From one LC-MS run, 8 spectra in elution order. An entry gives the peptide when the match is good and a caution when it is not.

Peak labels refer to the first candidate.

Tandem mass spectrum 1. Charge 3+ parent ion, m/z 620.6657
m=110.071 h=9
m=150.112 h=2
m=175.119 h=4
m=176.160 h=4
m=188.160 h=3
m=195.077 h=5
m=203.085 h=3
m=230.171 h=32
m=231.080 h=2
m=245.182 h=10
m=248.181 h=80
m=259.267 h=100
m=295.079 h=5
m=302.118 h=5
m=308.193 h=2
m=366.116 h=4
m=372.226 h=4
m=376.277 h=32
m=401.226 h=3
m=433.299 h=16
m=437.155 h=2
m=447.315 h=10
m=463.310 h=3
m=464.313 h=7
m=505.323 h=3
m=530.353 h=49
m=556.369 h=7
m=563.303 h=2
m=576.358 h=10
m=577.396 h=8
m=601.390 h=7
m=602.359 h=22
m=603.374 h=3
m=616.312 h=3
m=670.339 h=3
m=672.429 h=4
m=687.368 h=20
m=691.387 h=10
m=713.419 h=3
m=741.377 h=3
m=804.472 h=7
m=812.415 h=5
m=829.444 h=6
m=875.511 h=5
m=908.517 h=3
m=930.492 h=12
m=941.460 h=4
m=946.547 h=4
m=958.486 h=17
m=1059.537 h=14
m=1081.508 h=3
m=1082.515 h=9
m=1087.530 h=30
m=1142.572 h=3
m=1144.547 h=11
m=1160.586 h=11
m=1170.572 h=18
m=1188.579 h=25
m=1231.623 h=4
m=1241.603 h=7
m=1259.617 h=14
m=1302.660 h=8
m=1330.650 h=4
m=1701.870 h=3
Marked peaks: y(1) +K[TMT6plex] at 376.277 | y(2) +G at 433.299 | y(3) +P at 530.353 | y(4) +A at 601.390 | y(5) +A at 672.429 | b(4) at 687.368 | b(6) +AA at 829.444 | b(7) +E at 958.486 | b(8) +E at 1087.530 | b(9) +T at 1188.579 | b(10) +A at 1259.617 | b(11) +A at 1330.650 | b(4)-17 at 670.339 | b(5)-17 at 741.377 | b(6)-17 at 812.415 | b(7)-17 at 941.460 | b(9)-18 at 1170.572 | b(10)-18 at 1241.603 | a(7) at 930.492 | a(8) at 1059.537 | a(9) at 1160.586 | a(10) at 1231.623 | a(11) at 1302.660 | intact tag at 230.171
Best match: [TMT6plex]-GREDAAEETAAPGK[TMT6plex] (confidence 99%)
Monoisotopic mass: 1858.9790 Da | Error: -2.0 ppm | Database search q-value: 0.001 | Protein: PTS system glucose-specific EIICBA component (ptsG, P20166) | Protein positions: 421-434 | Precursor neutral mass: 1858.975 Da

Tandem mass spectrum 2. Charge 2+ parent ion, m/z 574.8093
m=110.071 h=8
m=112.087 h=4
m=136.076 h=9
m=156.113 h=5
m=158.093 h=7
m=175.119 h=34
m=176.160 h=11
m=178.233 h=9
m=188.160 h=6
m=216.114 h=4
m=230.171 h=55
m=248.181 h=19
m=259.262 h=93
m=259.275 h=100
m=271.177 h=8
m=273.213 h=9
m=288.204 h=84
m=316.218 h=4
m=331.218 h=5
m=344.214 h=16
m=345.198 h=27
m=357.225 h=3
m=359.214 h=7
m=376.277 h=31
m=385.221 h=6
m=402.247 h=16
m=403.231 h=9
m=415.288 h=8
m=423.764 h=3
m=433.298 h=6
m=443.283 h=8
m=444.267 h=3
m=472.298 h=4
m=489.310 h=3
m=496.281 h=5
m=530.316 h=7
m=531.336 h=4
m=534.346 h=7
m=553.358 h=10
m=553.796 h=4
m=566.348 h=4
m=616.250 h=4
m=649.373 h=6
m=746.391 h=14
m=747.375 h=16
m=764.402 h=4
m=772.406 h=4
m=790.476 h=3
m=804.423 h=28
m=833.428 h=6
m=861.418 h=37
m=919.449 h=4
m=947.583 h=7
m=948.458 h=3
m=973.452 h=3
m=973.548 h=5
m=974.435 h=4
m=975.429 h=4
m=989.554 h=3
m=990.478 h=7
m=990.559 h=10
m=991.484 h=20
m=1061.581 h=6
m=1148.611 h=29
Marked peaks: y(1) +R at 175.119 | y(2) +L at 288.204 | y(3) +N[Deamidated] at 403.231 | b(1) +[TMT6plex]-N at 344.214 | b(2) +V at 443.283 | b(3) +S at 530.316 | b(5) +TD at 746.391 | b(6) +N[Deamidated] at 861.418 | y(1)-17 at 158.093 | y(2)-17 at 271.177 | y(3)-18 at 385.221 | a(1) at 316.218 | a(2) at 415.288 | a(6) at 833.428 | prec at 1148.611 | immonium R-17 at 112.087 | intact tag at 230.171
Best match: [TMT6plex]-NVSTDN[Deamidated]LR (confidence 60%); alternatively [TMT6plex]-N[Deamidated]VSTDNLR (confidence 35%)
Protein: Adenylosuccinate synthetase (purA, P29726) | Protein positions: 90-97 | Precursor neutral mass: 1147.604 Da

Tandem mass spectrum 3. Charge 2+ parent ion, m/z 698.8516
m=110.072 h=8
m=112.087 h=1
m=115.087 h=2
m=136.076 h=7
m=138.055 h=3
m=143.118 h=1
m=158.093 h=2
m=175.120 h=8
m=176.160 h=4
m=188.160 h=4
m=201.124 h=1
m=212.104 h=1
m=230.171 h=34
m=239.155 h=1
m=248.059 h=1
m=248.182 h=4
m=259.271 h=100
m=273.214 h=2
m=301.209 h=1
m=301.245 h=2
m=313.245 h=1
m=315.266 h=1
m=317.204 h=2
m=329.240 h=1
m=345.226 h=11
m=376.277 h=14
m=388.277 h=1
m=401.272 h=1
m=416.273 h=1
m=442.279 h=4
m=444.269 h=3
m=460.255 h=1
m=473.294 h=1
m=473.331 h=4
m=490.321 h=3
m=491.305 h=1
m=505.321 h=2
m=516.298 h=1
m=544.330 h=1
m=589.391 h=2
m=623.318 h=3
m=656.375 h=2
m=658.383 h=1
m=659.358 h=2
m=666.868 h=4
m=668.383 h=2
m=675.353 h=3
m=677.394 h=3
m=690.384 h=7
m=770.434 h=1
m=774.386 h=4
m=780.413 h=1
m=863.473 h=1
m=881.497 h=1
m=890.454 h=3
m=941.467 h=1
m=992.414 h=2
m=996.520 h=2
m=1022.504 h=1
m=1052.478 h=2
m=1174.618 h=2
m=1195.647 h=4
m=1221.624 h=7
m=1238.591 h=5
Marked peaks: y(1) +R at 175.120 | y(3) +GI at 345.226 | y(4) +N[Deamidated] at 460.255 | y(5) +Y at 623.318 | b(1) +[TMT6plex]-S at 317.204 | b(2) +V at 416.273 | b(3) +Q at 544.330 | b(4) +D at 659.358 | b(5) +D at 774.386 | b(7) +YN[Deamidated] at 1052.478 | y(1)-17 at 158.093 | a(2) at 388.277 | immonium R-17 at 112.087 | immonium Y at 136.076 | intact tag at 230.171
Best match: [TMT6plex]-SVQDDYN[Deamidated]GIR (confidence 90%)
Monoisotopic mass: 1395.6833 Da | Error: +3.8 ppm | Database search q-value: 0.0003 | Protein: Na(+)/H(+) antiporter subunit G (mrpG, O05227) | Protein positions: 103-112 | Precursor neutral mass: 1395.689 Da

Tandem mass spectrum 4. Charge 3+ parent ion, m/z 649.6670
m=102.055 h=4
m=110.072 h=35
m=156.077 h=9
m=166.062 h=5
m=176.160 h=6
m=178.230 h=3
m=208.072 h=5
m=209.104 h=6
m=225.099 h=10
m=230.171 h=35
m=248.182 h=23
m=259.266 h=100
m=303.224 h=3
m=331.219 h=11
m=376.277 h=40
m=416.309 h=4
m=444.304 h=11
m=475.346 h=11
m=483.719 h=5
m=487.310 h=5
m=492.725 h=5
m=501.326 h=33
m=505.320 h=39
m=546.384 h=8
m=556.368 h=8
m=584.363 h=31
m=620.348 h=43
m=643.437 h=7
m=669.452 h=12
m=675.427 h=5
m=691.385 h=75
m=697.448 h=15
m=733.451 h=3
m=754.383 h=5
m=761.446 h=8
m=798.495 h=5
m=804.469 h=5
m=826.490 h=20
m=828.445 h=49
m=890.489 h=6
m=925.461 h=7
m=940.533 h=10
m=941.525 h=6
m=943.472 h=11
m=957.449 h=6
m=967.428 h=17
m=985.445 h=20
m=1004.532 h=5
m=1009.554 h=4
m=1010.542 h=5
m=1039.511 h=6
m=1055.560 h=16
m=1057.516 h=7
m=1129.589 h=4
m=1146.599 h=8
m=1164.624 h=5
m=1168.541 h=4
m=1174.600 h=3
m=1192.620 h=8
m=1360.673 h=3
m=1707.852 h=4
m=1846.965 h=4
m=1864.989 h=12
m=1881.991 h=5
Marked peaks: y(1) +K[TMT6plex] at 376.277 | y(2) +E at 505.320 | y(3) +D at 620.348 | y(4) +A at 691.385 | y(5) +H at 828.445 | y(6) +N[Deamidated] at 943.472 | y(7) +N at 1057.516 | b(1) +[TMT6plex]-T at 331.219 | b(2) +L at 444.304 | b(3) +G at 501.326 | b(5) +M[Oxidation]I at 761.446 | b(6) +E at 890.489 | b(7) +N at 1004.532 | y(2)-18 at 487.310 | y(6)-18 at 925.461 | y(7)-18 at 1039.511 | y(8)-18 at 1168.541 | b(4)-64 at 584.363 | b(5)-64 at 697.448 | b(6)-64 at 826.490 | b(7)-64 at 940.533 | b(8)-64 at 1055.560 | b(9)-64 at 1192.620 | a(1) at 303.224 | a(2) at 416.309 | a(5) at 733.451 | int(HA) at 209.104 | immonium E at 102.055 | immonium H at 110.072 | intact tag at 230.171
Best match: [TMT6plex]-TLGM[Oxidation]IENN[Deamidated]HADEK[TMT6plex] (confidence 98%)
Monoisotopic mass: 1945.9821 Da | Error: -1.5 ppm | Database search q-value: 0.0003 | Protein: Probable inactive metalloprotease YmfF (ymfF, O31764) | Protein positions: 230-242 | Precursor neutral mass: 1945.979 Da

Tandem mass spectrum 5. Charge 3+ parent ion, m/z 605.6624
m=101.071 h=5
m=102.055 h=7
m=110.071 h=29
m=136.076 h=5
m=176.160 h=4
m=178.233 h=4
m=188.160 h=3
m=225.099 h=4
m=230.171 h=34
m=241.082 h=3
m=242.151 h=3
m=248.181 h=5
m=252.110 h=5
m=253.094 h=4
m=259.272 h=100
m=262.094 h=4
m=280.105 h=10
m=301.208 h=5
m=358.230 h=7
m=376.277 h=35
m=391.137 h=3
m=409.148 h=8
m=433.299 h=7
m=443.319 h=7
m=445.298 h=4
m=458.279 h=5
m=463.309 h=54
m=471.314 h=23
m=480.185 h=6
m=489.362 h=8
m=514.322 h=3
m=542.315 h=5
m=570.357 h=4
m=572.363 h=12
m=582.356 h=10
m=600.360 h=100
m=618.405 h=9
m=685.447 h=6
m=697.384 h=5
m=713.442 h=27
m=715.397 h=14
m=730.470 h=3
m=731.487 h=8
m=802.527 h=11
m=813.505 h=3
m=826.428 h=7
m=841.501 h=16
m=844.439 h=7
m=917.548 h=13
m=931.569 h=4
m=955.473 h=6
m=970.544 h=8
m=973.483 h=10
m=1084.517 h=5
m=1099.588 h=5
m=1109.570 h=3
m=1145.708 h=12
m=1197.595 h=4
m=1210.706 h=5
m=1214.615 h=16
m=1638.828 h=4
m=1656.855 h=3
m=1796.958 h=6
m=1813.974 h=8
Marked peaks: y(1) +K[TMT6plex] at 376.277 | y(2) +S at 463.309 | y(4) +DH at 715.397 | y(5) +E at 844.439 | y(6) +E at 973.483 | b(1) +[TMT6plex]-A at 301.208 | b(2) +G at 358.230 | b(3) +L at 471.314 | b(4) +E at 600.360 | b(5) +L at 713.442 | b(6) +Q at 841.501 | b(7) +E at 970.544 | b(8) +E at 1099.588 | b(9) +D at 1214.615 | y(2)-18 at 445.298 | y(3)-18 at 582.356 | y(4)-18 at 697.384 | y(5)-18 at 826.428 | y(6)-18 at 955.473 | y(7)-17 at 1084.517 | b(9)-17 at 1197.595 | a(3) at 443.319 | a(4) at 572.363 | a(5) at 685.447 | a(6) at 813.505 | prec at 1813.974 | int(HS) at 225.099 | int(LQ) at 242.151 | int(DH) at 253.094 | immonium Q at 101.071 | immonium E at 102.055 | immonium H at 110.071 | intact tag at 230.171
Best match: [TMT6plex]-AGLELQEEDHSK[TMT6plex] via the M+1 peak (confidence 99%)
Monoisotopic mass: 1812.9623 Da | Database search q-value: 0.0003 | Protein: Protein AroA(G) (aroA, P39912) | Protein positions: 81-92 | Precursor neutral mass: 1813.965 Da (M+1 peak)

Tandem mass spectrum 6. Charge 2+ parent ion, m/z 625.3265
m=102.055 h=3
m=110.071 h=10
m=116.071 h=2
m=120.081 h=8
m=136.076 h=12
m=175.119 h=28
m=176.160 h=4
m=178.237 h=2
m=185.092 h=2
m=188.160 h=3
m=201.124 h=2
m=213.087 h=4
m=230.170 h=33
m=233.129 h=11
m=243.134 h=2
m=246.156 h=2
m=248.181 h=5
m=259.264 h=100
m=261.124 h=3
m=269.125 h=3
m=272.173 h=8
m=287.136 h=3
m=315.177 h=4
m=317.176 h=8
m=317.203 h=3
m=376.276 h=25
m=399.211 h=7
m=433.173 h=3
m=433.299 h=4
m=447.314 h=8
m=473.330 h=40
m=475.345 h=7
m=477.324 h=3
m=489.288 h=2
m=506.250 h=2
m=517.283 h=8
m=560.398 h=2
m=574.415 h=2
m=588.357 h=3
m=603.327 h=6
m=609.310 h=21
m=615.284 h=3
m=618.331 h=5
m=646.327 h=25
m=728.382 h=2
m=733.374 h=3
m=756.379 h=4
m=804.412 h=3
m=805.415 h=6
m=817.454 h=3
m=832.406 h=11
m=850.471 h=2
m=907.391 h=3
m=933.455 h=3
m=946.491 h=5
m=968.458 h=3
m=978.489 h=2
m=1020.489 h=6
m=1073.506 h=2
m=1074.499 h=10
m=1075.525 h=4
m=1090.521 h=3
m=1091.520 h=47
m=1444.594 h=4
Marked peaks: y(1) +R at 175.119 | y(4) +WIE at 603.327 | b(1) +[TMT6plex]-S at 317.203 | b(3) +AE at 517.283 | b(4) +E at 646.327 | b(5) +W at 832.406 | y(2)-17 at 287.136 | a(3) at 489.288 | a(4) at 618.331 | a(5) at 804.412 | immonium E at 102.055 | intact tag at 230.170 | a(5) M+1 at 805.415
Best match: [TMT6plex]-SAEEWIER via the M+1 peak (confidence 95%)
Monoisotopic mass: 1247.6349 Da | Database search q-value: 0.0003 | Protein: Uncharacterized protein YtlQ (ytlQ, O34471) | Protein positions: 262-269 | Precursor neutral mass: 1248.638 Da (M+1 peak)

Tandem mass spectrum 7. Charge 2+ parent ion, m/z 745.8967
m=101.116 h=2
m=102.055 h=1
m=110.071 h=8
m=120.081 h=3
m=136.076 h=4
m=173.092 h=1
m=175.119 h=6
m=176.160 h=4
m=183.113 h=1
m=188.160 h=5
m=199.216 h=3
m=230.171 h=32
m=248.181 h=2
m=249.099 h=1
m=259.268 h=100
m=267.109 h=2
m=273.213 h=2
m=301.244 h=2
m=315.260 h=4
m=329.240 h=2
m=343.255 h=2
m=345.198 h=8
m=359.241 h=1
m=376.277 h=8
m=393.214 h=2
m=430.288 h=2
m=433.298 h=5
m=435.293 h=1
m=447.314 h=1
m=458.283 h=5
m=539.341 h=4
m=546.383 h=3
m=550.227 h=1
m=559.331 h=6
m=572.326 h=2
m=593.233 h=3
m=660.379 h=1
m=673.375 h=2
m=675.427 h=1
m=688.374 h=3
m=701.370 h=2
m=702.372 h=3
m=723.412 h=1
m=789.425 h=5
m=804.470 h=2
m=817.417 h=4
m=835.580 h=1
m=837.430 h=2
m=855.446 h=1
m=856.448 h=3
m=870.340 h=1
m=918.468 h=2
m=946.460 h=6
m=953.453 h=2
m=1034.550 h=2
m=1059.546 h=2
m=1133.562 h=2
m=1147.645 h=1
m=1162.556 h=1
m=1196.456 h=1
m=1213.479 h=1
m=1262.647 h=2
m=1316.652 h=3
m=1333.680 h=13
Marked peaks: y(1) +R at 175.119 | y(3) +AI at 359.241 | y(7) at 789.425 | y(8) +E at 918.468 | b(1) +[TMT6plex]-V at 329.240 | b(2) +E at 458.283 | b(3) +N at 572.326 | b(4) +E at 701.370 | b(6) +PG at 855.446 | b(6)-18 at 837.430 | a(1) at 301.244 | a(2) at 430.288 | a(4) at 673.375 | immonium E at 102.055 | immonium F at 120.081 | intact tag at 230.171 | b(4) M+1 at 702.372 | b(6) M+1 at 856.448
Best match: [TMT6plex]-VENEPGFEAIR via the M+1 peak (confidence 85%); alternatively something unlisted (confidence 15%)
Monoisotopic mass: 1488.7775 Da | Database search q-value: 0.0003 | Protein: Heme-degrading monooxygenase HmoB (hmoB, P38049) | Protein positions: 93-103 | Precursor neutral mass: 1489.779 Da (M+1 peak)

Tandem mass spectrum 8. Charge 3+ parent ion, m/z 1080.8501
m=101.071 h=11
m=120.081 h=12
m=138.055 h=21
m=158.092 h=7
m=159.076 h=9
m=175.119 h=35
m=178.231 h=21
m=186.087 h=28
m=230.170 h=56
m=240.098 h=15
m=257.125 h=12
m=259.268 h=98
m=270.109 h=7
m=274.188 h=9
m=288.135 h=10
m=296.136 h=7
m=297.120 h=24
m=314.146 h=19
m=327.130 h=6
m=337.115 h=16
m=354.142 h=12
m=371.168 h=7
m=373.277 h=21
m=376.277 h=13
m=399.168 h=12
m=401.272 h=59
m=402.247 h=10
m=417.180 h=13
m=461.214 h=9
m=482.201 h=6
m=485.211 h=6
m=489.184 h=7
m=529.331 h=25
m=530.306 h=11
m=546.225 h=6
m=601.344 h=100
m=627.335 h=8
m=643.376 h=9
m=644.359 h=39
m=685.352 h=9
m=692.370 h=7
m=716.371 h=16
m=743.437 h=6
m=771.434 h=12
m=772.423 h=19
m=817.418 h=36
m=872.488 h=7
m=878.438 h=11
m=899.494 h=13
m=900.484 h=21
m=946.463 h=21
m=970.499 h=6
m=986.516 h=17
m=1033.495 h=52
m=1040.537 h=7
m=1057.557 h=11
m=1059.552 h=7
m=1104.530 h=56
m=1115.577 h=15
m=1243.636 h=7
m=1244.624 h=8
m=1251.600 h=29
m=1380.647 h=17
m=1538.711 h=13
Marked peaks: y(1) +R at 175.119 | y(2) +V at 274.188 | y(3) +Q at 402.247 | y(4) +Q at 530.306 | y(5) +A at 601.344 | y(6) +D at 716.371 | y(7) +T at 817.418 | y(8) +E at 946.463 | y(9) +S at 1033.495 | y(10) +A at 1104.530 | y(11) +F at 1251.600 | y(12) +E at 1380.647 | y(14) +GT at 1538.711 | y(1)-17 at 158.092 | int(AGQ) at 257.125 | int(QGQ) at 314.146 | int(QNQ) at 371.168 | int(QGQF) at 461.214 | immonium Q at 101.071 | immonium F at 120.081 | intact tag at 230.170
Best match: [TMT6plex]-K[Succinyl]QNQQSAAGQGQFGTEFASETDAQQVR (confidence 80%); alternatively something unlisted (confidence 20%)
Precursor neutral mass: 3239.528 Da

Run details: The sample derives from Bacillus subtilis PY79. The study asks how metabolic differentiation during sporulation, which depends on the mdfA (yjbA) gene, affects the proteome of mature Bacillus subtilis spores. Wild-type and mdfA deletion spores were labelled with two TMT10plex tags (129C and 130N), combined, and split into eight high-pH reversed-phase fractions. The proteins had been digested by trypsin. MS/MS acquired on Orbitrap Fusion.